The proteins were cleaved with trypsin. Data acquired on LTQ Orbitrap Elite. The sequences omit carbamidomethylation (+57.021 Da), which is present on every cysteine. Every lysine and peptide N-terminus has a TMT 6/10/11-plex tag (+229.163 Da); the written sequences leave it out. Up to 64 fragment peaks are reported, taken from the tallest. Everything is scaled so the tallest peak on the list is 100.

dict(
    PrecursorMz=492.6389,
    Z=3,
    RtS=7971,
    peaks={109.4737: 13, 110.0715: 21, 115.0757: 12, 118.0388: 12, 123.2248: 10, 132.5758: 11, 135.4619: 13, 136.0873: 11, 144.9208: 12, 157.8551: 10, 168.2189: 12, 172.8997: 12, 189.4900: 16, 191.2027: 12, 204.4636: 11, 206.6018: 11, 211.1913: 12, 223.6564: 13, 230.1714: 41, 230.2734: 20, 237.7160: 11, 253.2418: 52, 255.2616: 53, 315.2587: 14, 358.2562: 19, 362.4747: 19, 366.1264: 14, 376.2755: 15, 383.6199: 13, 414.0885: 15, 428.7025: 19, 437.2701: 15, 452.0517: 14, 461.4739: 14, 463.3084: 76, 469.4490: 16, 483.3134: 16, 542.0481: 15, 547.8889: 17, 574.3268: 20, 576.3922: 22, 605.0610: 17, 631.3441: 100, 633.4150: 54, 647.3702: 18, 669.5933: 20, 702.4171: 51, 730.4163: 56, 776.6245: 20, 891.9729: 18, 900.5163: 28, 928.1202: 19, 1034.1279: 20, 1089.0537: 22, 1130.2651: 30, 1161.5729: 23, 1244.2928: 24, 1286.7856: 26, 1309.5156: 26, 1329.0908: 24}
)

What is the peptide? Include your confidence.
{"LACGVIGISK": "very strong, 99%"}

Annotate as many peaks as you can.
376.28 is y1+, 463.31 is y2+, 576.39 is y3+, 633.42 is y4+, 574.33 is b3+, 631.34 is b4+, 730.42 is b5+, 900.52 is b7+, 315.26 is a1+, 702.42 is a5+, 230.17 is intact tag

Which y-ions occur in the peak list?
y1, y2, y3 and y4.